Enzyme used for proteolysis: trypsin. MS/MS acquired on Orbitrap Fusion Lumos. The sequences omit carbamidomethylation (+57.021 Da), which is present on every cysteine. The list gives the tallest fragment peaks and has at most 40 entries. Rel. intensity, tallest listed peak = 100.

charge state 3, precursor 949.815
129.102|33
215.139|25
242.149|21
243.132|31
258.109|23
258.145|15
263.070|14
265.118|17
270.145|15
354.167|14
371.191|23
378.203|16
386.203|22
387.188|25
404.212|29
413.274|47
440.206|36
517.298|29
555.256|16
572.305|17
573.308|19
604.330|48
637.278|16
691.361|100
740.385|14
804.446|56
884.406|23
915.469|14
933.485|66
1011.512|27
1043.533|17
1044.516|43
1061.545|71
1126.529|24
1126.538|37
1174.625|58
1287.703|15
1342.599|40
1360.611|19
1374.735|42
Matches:
1. LESNKPAGDVDM[Oxidation]SLSLLQEISSLQEK, probability 99%
Mods: oxidation on M12 | Calculated mass: 2846.4219 Da | Share of listed intensity explained: 83% | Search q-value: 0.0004 | Neutral mass: 2846.423 Da
Labelled peaks:
691.361	y6
1061.545	y9
933.485	y8
1174.625	y10
804.446	y7
604.330	y5
1044.516	y9-NH3
1374.735	y12
1342.599	b13-H2O
1126.538	b11
129.102	y1-H2O
243.132	b2
404.212	y3
517.298	y4
1011.512	b10
215.139	a2
387.188	y3-NH3
258.109	internal-QE
371.191	internal-LQE
386.203	y3-H2O
242.149	internal-LQ
1360.611	b13
572.305	b5
1043.533	y9-H2O
555.256	b11-NH3^2+
637.278	b12^2+
1287.703	y11
258.145	y2-H2O
915.469	y8-H2O
263.070	internal-DM[Oxidation]
740.385	b7